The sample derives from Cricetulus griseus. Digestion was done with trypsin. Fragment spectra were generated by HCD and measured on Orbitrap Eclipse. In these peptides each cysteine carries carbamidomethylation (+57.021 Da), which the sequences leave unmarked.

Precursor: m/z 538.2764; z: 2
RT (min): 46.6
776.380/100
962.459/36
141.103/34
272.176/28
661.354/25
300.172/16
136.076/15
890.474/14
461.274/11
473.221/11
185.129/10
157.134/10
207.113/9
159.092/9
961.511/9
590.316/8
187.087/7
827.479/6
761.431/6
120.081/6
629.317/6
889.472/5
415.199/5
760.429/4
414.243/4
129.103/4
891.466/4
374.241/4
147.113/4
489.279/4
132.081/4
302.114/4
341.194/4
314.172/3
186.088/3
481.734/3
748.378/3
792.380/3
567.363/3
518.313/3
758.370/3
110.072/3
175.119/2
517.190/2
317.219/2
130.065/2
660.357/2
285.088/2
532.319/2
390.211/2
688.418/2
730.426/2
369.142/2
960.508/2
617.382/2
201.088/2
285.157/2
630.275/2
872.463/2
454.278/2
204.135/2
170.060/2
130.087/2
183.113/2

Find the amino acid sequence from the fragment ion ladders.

From precursor m/z 538.2764 and charge 2+, the neutral mass comes to 1074.538 Da.

y ions: C-terminus first, starting mass water plus a proton (19.018):
y1 147.113: +128.095 = K
y3 317.219: +170.106 = possibly A + V, or G + L/I (order not shown)
y4 374.241: +57.022 = G
y5 461.274: +87.033 = S
y6 590.316: +129.042 = E
y7 661.354: +71.038 = A
y8 776.380: +115.026 = D
y9 962.459: +186.079 = W
Last y -> MH+ (whole peptide): 113.09 = L/I

b fragments, read from the N-terminus, starting with one proton (1.007):
b2 300.172: +299.165 = possibly L/I + W (order not shown)
b3 415.199: +115.027 = D

Partial sequence: LWDAESG[170.106]K. Mass does not tell L from I, so L stands for either.

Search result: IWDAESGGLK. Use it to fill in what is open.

The gap of 170.106 is GL, calculated 170.106.
Peptide mass: 1074.535 Da (calculated).

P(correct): 0.99
Fragment assignments:
y(1)+: 147.11
y(3)+: 317.22
y(4)+: 374.24
y(5)+: 461.27
y(6)+: 590.32
y(7)+: 661.35
y(8)+: 776.38
y(9)+: 962.46
y(9)++: 481.73
b(2)+: 300.17
b(3)+: 415.20
y(1)-H2O+: 129.10
y(1)-NH3+: 130.09
y(8)-H2O+: 758.37
y(9)-NH3++: 473.22
a(2)+: 272.18
AE internal: 201.09
WD internal: 302.11
imm(W): 159.09